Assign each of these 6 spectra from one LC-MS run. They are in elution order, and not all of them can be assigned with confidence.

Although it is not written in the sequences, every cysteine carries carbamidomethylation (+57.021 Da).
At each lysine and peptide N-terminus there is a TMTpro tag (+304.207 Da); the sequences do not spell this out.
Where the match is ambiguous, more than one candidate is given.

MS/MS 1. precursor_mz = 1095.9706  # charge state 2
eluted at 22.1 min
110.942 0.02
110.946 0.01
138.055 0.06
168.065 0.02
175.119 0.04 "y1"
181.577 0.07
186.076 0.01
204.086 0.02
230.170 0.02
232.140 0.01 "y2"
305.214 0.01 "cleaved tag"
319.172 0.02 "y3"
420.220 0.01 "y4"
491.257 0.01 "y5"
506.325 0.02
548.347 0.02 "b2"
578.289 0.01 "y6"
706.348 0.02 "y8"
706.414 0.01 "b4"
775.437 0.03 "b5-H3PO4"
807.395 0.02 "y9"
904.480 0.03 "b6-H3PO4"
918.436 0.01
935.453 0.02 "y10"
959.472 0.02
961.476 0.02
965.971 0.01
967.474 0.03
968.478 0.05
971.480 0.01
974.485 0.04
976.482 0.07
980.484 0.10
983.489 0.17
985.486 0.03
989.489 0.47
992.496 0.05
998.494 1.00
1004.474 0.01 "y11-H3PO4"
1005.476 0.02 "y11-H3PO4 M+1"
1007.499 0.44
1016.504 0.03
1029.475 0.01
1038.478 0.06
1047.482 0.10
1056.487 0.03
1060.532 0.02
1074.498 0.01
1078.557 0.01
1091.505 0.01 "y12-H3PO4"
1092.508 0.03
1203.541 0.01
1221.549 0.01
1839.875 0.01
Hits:
  SRTGS[Phospho]ESS[Phospho]QTGASATSGR, likely, 70%
  SRTGS[Phospho]ES[Phospho]SQTGASATSGR, long shot, 10%
Too few site-determining ions to place the modification firmly.

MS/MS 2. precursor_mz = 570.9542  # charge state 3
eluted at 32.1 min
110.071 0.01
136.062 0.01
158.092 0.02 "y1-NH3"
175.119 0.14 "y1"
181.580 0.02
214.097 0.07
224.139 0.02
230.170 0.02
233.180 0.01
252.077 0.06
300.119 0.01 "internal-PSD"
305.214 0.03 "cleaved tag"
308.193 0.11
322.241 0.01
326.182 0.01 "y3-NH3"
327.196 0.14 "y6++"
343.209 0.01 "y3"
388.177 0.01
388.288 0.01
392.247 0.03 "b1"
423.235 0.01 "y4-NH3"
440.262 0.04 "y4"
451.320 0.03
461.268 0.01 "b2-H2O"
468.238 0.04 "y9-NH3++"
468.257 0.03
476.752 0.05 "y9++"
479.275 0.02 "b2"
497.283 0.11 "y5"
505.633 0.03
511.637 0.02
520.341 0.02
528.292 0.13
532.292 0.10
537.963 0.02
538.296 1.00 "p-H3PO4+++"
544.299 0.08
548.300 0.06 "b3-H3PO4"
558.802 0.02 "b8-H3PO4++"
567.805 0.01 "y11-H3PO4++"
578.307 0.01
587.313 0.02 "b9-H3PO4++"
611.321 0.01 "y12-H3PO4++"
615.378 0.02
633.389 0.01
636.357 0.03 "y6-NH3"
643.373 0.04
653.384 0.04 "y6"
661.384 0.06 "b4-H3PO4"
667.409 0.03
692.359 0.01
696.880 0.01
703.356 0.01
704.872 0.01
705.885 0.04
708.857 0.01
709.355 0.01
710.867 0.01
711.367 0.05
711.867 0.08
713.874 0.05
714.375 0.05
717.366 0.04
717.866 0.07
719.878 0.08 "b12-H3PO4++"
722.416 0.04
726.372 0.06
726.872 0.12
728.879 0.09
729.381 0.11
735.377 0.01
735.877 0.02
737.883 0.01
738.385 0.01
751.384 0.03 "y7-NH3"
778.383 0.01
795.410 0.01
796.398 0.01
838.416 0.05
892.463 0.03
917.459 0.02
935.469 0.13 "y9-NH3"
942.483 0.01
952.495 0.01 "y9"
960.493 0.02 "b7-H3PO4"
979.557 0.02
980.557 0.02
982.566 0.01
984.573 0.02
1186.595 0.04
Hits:
  SSS[Phospho]LPSDRGPPAR, very likely, 90%
  SS[Phospho]SLPSDRGPPAR, long shot, 5%
Too few site-determining ions to place the modification firmly.

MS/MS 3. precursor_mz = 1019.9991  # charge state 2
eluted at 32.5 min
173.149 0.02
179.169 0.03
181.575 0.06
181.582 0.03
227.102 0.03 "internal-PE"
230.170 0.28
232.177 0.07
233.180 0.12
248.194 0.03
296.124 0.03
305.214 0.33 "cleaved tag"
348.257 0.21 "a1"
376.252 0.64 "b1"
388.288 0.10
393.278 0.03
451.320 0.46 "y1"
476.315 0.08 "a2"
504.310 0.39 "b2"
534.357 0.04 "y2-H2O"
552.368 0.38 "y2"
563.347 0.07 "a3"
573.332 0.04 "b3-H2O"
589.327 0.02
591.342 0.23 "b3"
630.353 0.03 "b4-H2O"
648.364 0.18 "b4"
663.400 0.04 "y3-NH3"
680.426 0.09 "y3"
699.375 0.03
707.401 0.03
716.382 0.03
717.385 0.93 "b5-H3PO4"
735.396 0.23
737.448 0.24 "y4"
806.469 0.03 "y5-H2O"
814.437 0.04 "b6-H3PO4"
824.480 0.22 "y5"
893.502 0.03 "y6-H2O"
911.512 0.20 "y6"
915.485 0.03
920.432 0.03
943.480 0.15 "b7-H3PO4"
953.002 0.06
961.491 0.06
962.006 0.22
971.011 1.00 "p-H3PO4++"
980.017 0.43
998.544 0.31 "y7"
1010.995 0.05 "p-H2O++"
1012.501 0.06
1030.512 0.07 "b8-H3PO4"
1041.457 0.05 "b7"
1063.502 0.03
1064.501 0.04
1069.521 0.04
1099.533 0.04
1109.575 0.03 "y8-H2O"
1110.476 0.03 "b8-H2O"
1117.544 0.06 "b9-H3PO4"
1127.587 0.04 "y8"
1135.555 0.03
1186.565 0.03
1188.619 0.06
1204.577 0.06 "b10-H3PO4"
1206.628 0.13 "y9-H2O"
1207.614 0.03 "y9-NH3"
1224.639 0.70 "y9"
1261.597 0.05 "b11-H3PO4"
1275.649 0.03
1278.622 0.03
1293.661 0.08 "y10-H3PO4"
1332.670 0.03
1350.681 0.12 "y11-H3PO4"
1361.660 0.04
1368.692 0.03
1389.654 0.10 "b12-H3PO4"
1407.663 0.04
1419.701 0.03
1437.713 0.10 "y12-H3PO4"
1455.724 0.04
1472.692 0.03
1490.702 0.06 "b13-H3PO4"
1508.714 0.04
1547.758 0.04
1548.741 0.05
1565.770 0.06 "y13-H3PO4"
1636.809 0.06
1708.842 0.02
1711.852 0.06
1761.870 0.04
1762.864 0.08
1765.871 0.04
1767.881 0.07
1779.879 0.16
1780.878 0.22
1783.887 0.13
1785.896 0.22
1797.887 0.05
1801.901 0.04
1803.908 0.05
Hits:
  AQSGS[Phospho]PESSSGQTK, near certain, 99%

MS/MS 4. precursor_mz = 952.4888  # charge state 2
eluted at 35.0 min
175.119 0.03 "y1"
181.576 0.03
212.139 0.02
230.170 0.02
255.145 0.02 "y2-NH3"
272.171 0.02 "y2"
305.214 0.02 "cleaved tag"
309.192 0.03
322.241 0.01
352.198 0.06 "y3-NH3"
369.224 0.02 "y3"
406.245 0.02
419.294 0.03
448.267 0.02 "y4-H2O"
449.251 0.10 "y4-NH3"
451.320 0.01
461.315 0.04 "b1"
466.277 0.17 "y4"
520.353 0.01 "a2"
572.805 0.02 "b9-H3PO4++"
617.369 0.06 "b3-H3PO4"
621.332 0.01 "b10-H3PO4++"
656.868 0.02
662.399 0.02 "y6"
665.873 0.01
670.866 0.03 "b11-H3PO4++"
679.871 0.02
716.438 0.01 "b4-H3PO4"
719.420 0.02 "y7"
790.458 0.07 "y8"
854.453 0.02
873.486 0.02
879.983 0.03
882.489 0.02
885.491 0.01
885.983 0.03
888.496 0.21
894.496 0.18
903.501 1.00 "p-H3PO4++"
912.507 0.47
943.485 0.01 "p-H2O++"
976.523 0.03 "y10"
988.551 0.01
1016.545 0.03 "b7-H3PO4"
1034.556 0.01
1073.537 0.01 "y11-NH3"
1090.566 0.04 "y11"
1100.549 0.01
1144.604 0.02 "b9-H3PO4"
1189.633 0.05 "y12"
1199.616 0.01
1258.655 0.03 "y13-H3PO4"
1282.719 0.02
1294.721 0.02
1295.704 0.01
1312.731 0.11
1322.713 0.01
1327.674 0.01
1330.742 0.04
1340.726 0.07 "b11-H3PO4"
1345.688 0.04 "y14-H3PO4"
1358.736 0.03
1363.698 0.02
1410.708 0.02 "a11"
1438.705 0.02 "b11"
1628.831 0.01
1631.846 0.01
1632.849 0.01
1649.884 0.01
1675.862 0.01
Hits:
  RSS[Phospho]VNGEAGPVPPPR, very likely, 90%
  RS[Phospho]SVNGEAGPVPPPR, long shot, 10%
Too few site-determining ions to place the modification firmly.

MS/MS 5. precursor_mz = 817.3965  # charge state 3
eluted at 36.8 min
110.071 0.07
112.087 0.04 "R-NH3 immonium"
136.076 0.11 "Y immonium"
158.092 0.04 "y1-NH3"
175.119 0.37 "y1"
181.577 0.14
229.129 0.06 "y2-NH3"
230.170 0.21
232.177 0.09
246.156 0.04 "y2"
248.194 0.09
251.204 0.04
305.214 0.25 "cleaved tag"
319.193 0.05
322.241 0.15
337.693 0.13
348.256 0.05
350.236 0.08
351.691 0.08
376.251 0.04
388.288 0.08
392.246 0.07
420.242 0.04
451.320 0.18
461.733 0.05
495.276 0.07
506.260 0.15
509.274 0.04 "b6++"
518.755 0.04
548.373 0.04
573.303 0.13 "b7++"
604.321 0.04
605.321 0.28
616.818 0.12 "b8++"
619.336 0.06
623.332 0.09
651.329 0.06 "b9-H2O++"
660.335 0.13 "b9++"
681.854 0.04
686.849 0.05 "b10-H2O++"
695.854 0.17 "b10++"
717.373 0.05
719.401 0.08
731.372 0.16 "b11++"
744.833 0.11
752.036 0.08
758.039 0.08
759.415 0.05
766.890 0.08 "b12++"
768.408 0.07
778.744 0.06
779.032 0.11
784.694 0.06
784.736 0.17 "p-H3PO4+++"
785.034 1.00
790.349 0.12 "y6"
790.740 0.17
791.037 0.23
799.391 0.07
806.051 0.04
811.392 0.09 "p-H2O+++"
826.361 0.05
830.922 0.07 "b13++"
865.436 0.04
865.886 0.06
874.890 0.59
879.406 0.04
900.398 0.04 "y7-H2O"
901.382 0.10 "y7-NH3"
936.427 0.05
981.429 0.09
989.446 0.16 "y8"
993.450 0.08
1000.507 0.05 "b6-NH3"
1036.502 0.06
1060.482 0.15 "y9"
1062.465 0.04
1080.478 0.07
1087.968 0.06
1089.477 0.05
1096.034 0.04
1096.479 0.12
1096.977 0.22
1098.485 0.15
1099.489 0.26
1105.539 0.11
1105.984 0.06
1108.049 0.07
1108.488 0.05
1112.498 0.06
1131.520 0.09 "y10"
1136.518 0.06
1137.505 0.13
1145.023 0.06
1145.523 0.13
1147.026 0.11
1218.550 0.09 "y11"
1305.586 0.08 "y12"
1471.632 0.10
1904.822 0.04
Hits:
  NRQENAQSSAAAQTY[Phospho]SLAR, near certain, 99%

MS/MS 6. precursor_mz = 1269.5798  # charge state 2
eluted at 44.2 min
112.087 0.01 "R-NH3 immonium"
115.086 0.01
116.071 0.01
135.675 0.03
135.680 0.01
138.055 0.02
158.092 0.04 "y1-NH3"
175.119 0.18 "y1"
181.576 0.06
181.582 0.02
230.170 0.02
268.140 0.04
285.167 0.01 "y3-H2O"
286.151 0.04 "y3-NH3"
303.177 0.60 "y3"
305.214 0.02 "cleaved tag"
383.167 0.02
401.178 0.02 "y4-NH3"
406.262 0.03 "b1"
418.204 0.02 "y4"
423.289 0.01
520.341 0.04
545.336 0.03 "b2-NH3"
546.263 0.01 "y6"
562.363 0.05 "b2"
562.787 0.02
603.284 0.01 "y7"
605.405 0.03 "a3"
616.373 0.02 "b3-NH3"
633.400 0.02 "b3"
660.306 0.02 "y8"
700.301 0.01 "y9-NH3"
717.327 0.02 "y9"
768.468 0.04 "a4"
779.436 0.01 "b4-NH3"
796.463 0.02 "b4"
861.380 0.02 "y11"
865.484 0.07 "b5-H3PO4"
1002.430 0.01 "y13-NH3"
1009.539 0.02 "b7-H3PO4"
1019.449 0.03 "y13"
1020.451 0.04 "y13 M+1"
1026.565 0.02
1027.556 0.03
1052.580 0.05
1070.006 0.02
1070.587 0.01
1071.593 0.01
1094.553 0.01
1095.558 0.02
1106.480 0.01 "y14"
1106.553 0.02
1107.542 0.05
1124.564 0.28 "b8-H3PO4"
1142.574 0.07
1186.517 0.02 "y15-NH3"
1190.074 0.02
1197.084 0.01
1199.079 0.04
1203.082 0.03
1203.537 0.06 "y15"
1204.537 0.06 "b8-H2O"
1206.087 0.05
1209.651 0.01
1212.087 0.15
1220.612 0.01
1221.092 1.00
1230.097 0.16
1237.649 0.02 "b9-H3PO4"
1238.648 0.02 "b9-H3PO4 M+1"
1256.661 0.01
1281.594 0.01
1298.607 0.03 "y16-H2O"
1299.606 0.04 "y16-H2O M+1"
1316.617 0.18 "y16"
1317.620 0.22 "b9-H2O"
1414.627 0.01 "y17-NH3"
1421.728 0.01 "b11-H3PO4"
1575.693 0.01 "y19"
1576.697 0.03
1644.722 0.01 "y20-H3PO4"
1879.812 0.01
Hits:
  TRAYS[Phospho]GSDLPSGTGSGGGGADGAR, near certain, 98%

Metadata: Sampled organism(s): Mus musculus. Recorded for this sample: material: bone marrow-derived macrophages. Peptides were generated by digestion with trypsin. Setup: Orbitrap Eclipse, HCD.